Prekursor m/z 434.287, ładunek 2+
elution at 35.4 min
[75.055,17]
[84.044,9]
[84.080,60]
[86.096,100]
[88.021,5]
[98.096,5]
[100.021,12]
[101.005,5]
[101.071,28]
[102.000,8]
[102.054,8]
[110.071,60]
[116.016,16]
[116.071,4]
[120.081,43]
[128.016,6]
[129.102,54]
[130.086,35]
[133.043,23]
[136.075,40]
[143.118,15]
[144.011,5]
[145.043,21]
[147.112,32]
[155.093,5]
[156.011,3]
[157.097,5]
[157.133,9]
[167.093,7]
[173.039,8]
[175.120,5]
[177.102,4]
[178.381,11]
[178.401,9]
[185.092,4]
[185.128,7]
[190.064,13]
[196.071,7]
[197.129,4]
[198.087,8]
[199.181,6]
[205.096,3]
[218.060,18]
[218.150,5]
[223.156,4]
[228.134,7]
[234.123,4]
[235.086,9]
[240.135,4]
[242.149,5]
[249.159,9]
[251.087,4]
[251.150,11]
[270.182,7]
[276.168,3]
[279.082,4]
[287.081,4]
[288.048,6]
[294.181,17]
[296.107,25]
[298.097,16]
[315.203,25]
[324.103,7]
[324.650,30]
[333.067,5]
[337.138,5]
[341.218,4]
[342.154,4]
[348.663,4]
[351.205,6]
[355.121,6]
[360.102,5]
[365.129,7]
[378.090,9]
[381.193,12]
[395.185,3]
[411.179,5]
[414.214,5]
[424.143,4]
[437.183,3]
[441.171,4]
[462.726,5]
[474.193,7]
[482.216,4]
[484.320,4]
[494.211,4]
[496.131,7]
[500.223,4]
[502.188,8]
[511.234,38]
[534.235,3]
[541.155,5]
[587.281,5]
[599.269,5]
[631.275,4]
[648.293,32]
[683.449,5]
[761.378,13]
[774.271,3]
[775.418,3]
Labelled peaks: 147.112 = y(1) +K; 218.150 = y(2) +A; 315.203 = y(3) +P; 683.449 = y(7); 185.128 = b(2) +IA; 242.149 = b(3) +G; 341.218 = b(4) +V; 129.102 = y(1)-H2O; 130.086 = y(1)-NH3; 157.133 = a(2); 84.080 = imm K-NH3; 86.096 = imm L/I
Peptide call: IAGVLVPAK [60%]; or none of these [40%]
Neutral mass: 866.559 Da

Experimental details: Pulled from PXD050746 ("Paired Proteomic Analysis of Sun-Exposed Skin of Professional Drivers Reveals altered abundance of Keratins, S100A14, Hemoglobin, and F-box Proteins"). Sample origin: Homo sapiens. The sample: material: facial skin (microdermabrasion sample). Digestion was done with trypsin. Fragment spectra were generated by HCD and measured on Orbitrap Fusion Lumos.